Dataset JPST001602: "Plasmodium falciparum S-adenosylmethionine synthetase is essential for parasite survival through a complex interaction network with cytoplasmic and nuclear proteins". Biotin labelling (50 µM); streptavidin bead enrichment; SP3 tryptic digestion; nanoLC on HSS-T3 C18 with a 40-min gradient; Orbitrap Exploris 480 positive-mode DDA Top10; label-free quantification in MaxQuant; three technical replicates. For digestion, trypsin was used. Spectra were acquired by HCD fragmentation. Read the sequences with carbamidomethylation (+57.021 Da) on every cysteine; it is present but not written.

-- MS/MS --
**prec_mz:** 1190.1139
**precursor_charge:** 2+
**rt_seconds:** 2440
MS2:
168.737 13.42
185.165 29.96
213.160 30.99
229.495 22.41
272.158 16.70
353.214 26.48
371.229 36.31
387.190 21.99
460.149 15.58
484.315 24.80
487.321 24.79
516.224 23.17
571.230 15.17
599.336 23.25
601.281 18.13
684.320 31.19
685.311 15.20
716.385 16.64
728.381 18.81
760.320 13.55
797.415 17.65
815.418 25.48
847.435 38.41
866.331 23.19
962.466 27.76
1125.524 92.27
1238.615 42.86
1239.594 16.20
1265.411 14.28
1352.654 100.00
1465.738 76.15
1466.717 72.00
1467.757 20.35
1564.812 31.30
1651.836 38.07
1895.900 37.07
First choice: IVTGIDESVINIYDMNDNIIK [firm, 99%]
Molecular formula: C104H171N25O36S
Calculated monoisotopic mass: 2378.2039 Da
Error: +3.9 ppm
Share of listed intensity explained: 72%
Observed mass: 2378.213 Da
Identified fragments: 487.321: y4, 716.385: y6, 847.435: y7, 962.466: y8, 1125.524: y9, 1238.615: y10, 1352.654: y11, 1465.738: y12, 1564.812: y13, 1651.836: y14, 1895.900: y16, 213.160: b2, 371.229: b4, 484.315: b5, 599.336: b6, 728.381: b7, 815.418: b8, 353.214: b4-18, 797.415: b8-18, 185.165: a2, 272.158: int. TGI, 387.190: int. TGID